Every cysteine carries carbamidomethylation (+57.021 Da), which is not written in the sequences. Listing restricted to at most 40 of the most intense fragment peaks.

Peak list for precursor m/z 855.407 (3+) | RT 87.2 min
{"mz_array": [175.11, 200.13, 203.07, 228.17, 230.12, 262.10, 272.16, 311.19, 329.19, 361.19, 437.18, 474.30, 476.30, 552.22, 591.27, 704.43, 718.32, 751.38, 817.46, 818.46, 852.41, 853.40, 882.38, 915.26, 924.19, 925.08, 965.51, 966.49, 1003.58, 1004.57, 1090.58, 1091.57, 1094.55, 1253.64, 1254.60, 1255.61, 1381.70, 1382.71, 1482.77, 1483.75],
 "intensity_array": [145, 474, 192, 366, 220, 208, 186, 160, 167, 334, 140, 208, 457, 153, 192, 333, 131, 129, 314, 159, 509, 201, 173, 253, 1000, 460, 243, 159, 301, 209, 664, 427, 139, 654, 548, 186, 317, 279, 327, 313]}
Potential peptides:
  AMLSWEPPLEDGGSEITNYIVDK (prob. 0.90)
Modifications: none; Chemical formula: C114H174N26O39S; Matched intensity: 32%; Bonds covered: 10 of 22; Protein: Titin (TTN, Q8WZ42); Position in protein: 20332-20354; Residues whose order the peaks leave open: A1-M2, L3-E6, P7-G13, N18-Y19, D22-K23
Identified fragments:
262.10 y2+
361.19 y3+
474.30 y4+
751.38 y6+
852.41 y7+
965.51 y8+
1094.55 y9+
591.27 y10++
924.19 y17++
203.07 b2+
718.32 b6+
175.11 a2+
853.40 y7+ 13C
966.49 y8+ 13C

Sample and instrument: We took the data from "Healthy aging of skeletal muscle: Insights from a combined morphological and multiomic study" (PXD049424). This one is from Homo sapiens. Recorded for this sample: material: skeletal muscle biopsy; clinical group: healthy (no neuromuscular disorder); extract: whole tissue protein lysate, tryptic digest. The proteins were cleaved with trypsin. Fragmentation: HCD; instrument: Orbitrap Fusion Lumos. MS2 resolution: low (0.5 m/z tolerance).